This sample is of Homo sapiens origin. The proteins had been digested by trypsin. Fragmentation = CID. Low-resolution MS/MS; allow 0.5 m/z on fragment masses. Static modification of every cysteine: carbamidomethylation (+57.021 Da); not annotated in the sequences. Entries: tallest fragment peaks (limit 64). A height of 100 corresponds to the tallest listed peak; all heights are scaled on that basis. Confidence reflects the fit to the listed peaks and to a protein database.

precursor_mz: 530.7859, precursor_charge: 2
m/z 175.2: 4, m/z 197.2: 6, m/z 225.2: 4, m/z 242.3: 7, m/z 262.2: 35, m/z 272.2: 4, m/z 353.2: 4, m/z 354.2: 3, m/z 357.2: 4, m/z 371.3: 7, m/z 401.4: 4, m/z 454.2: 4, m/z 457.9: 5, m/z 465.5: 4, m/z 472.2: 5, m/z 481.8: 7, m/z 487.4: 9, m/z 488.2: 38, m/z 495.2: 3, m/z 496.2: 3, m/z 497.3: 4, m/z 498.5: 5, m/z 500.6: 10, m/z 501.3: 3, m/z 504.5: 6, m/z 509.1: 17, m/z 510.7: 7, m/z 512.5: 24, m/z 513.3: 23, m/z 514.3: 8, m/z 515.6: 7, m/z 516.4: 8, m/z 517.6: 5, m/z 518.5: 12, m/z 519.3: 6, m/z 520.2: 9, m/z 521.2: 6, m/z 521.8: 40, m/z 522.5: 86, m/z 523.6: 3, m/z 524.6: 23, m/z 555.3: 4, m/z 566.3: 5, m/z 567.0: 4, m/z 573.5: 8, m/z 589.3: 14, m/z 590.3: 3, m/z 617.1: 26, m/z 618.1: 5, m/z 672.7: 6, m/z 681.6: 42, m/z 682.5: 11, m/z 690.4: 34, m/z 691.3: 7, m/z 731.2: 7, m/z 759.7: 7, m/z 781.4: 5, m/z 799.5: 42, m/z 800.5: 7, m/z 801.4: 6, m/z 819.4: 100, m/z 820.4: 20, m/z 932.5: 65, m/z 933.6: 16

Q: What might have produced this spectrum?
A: KIETTPESR (0.99)

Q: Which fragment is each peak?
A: 175.2 (y1); 225.2 (b2-NH3); 242.3 (b2); 262.2 (y2); 353.2 (b3-H2O); 371.3 (b3); 454.2 (b4-H2O); 472.2 (b4); 488.2 (y4); 521.8 (precursor-H2O 2+); 555.3 (b5-H2O); 573.5 (b5); 589.3 (y5); 590.3 (y5 iso1); 690.4 (y6); 691.3 (y6 iso1); 781.4 (b7-H2O); 799.5 (b7); 800.5 (b7 iso1); 819.4 (y7); 820.4 (y7 iso1); 932.5 (y8); 933.6 (y8 iso1)